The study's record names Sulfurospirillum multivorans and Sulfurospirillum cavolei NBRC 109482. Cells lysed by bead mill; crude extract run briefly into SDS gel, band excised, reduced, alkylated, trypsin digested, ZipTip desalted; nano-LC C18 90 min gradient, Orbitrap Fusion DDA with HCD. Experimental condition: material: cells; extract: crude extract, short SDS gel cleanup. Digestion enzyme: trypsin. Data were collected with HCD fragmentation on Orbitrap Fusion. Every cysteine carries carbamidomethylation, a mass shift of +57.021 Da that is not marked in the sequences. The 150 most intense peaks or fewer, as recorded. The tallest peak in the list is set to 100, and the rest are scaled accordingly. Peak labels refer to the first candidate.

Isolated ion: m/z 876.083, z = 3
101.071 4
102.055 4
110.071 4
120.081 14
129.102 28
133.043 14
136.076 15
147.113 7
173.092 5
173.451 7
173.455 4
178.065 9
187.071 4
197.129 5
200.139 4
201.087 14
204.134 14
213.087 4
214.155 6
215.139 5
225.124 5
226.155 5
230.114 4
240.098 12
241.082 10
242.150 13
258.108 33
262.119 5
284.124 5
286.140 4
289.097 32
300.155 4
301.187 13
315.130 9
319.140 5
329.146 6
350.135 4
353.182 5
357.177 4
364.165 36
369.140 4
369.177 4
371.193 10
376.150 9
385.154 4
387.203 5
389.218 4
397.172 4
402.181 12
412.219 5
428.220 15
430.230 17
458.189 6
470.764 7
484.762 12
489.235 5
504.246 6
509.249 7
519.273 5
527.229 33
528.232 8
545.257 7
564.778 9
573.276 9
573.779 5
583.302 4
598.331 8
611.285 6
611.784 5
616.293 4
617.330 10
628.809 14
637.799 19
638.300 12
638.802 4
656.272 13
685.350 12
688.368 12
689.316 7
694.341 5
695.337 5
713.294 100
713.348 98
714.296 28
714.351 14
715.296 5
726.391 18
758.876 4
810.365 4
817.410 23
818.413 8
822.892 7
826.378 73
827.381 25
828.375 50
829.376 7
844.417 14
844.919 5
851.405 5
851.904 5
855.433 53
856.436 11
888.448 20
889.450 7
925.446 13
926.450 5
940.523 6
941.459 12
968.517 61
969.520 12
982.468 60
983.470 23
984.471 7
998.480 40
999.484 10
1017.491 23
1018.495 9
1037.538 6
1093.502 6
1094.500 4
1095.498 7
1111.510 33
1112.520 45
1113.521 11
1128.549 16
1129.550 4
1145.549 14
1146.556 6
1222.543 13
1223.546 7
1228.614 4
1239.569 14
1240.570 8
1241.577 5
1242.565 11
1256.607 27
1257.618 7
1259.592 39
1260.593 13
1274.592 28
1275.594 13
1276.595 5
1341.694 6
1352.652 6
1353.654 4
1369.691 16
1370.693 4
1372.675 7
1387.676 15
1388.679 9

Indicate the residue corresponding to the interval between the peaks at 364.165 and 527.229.
The two peaks differ by 163.064; this matches tyrosine (Y), residue mass 163.063.

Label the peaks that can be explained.
101.071 immonium Q
102.055 immonium E
129.102 y1-18
133.043 immonium C(cam)
136.076 immonium Y
147.113 y1
204.134 y2
226.155 b2
286.140 int(EGV)
300.155 int(DLA)
315.130 int(QEG)
329.146 int(AEQ)
350.135 int(GEY)
353.182 int(QEL-18)
364.165 y3
371.193 int(QEL)
376.150 int(PYD)
389.218 b3
458.189 int(EAEQ)
489.235 int(PYDL)
504.246 b4
509.249 b9^2
527.229 y4
528.232 y4 13C
573.276 b10^2
573.779 b10^2 13C
611.285 y11-18^2
611.784 y11-18^2 13C
617.330 b5
637.799 b11^2
638.300 b11^2 13C
638.802 b11^2 13C2
656.272 y5
688.368 b6
689.316 int(PYDLAE)
694.341 b12^2
713.294 y6
714.296 y6 13C
715.296 y6 13C2
817.410 b7
818.413 b7 13C
822.892 b14^2
826.378 y7
827.381 y7 13C
851.405 b15^2
851.904 b15^2 13C
888.448 b8
889.450 b8 13C
925.446 y8
926.450 y8 13C
982.468 y9
983.470 y9 13C
984.471 y9 13C2
1017.491 b9
1018.495 b9 13C
1093.502 y10-18
1094.500 y10-18 13C
1111.510 y10
1112.520 y10 13C
1113.521 y10 13C2
1145.549 b10
1146.556 b10 13C
1222.543 y11-17
1223.546 y11-17 13C
1239.569 y11
1240.570 y11 13C
1241.577 y11 13C2
1274.592 b11
1275.594 b11 13C
1276.595 b11 13C2
1352.652 y12
1353.654 y12 13C
1387.676 b12
1388.679 b12 13C

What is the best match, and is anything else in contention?
1. KPYDLAEAEQELQEGVLGEYCGK (99%)